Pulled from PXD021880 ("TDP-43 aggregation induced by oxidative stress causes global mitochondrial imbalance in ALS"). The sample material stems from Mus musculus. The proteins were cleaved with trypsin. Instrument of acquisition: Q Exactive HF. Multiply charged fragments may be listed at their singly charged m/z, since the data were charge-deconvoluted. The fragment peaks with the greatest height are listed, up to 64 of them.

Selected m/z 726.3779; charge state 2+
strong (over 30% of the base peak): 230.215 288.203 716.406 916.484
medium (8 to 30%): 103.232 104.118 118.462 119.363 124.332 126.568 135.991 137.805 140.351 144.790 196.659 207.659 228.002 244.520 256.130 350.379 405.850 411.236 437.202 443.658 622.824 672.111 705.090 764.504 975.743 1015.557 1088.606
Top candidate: VSSYVAEGGAKDIR
Confidence: high
Modifications: none; Calculated mass: 1450.7416 Da; Precursor error: -0.2 ppm; Bonds covered: 4 of 13; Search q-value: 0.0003; Order not fixed by the main ion series: V1-Y4, A6-E7, G8-D12, I13-R14
Fragment ions:
mz,ion
256.130,b3-H2O
288.203,y2
437.202,b4
716.406,y7
916.484,y9
1015.557,y10